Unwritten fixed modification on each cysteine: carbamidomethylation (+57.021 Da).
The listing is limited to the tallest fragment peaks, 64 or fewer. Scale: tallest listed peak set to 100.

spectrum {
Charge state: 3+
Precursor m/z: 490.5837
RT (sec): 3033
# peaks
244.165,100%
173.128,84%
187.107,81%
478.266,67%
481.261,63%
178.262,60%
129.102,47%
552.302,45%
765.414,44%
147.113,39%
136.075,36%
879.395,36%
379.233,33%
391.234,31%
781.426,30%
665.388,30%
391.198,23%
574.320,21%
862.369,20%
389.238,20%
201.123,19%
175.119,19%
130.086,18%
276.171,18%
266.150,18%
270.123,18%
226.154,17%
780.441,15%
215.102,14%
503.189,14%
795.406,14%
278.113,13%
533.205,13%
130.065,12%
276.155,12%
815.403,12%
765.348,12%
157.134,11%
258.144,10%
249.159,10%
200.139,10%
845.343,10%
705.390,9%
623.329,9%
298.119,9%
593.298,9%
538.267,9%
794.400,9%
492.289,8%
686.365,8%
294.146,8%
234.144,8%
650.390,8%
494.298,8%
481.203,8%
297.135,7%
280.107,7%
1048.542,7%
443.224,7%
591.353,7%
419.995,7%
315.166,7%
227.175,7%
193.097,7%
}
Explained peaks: y1 147.113 | y2 244.165 | y3 391.234 | y4 478.266 | y5 591.353 | y6 705.390 | y10^2 593.298 | b7 765.348 | b8 879.395 | y1-H2O 129.102 | y1-NH3 130.086 | y2-H2O 226.154 | y5-NH3 574.320 | b8-NH3 862.369 | int. NIS 315.166 | int. HDLD 481.203
Top candidate: NGIHDLDNISFPK
Estimated confidence: 99%
Elemental formula: C65H100N18O21; Mass error: -1.2 ppm; Share of listed intensity explained: 32%; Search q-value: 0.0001; Measured neutral mass: 1468.729 Da; Order taken from the database: N1-I3, H4-D7

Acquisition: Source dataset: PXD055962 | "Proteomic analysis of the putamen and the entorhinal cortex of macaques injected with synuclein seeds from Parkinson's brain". Sample conditions: organism: Papio (baboon). Digestion was done with trypsin. Note that the data were acquired on Orbitrap Fusion Lumos with HCD fragmentation.